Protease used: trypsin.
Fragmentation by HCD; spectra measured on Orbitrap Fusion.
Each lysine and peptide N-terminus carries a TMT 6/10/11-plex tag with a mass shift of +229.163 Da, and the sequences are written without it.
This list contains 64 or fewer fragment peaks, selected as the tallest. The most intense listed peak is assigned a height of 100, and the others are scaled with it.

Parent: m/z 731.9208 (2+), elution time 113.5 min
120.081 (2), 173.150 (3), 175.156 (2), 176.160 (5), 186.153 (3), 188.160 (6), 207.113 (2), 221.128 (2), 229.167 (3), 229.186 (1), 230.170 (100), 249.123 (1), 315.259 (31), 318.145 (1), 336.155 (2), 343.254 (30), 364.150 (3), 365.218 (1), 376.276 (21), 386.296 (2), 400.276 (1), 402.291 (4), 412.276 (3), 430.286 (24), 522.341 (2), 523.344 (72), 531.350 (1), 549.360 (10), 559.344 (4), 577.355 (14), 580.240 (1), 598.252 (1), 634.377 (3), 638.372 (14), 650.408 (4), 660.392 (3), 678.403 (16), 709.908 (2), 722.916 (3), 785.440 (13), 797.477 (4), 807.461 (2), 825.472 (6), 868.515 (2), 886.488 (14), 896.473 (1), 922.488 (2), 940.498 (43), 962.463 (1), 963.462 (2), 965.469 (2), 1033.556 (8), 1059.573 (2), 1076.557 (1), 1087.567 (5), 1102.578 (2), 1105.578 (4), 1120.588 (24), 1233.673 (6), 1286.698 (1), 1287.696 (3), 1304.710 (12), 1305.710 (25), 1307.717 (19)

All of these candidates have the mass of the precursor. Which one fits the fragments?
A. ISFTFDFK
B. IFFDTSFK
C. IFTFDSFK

Answer: A

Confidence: high
Ion assignments: 230.17 (intact tag) | 523.34 (y2) | 940.50 (b6) | 315.26 (a1) | 343.25 (b1) | 1120.59 (y7) | 430.29 (b2) | 376.28 (y1) | 678.40 (b4) | 638.37 (y3) | 886.49 (y5) | 577.36 (b3) | 785.44 (y4) | 549.36 (a3) | 1033.56 (y6) | 825.47 (b5) | 1087.57 (b7) | 650.41 (a4) | 402.29 (a2) | 797.48 (a5) | 559.34 (b3-H2O) | 722.92 (precursor-H2O 2+) | 364.15 (internal-TFD) | 660.39 (b4-H2O) | 412.28 (b2-H2O) | 1102.58 (y7-H2O) | 120.08 (imm F) | 807.46 (b5-H2O) | 1059.57 (a7) | 922.49 (b6-H2O) | 336.16 (internal-SFT) | 221.13 (internal-FT-CO) | 249.12 (internal-FT) | 318.15 (internal-SFT-H2O)